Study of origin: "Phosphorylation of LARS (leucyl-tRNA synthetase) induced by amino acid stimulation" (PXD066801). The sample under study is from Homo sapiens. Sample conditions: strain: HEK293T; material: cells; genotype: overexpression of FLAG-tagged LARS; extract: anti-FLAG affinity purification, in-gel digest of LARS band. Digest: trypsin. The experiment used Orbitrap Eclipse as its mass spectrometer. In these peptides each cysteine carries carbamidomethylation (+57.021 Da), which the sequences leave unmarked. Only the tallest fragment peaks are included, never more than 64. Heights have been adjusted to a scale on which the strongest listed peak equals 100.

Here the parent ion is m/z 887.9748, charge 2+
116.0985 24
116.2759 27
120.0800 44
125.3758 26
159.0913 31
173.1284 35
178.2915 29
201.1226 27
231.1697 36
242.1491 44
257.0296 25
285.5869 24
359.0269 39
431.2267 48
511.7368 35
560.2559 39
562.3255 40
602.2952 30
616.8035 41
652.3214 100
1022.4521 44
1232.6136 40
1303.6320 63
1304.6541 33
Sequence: SITFLCGDAGPLAVAAVL - 90%
PTMs: only the fixed ones
Molecular formula: C80H131N19O24S
Error: +0.9 ppm
Explained intensity: 45%
Backbone bonds with an ion: 6 of 17
Protein match: Glutathione S-transferase LANCL1 (LANCL1, O43813)
Residues: 103-120
Protein's organism: Homo sapiens
Order taken from the database: S1-I2, T3-L5, C6-G10, P11-L12, V14-A16, V17-L18
Fragment annotation:
| m/z | ion |
|---|---|
| 120.08 | F immonium |
| 173.13 | a2 |
| 201.12 | b2 |
| 231.17 | y2 |
| 242.15 | internal AVA |
| 431.23 | b4-H2O |
| 562.33 | b5 |
| 1022.45 | b10 |
| 1232.61 | b12 |
| 1303.63 | b13 |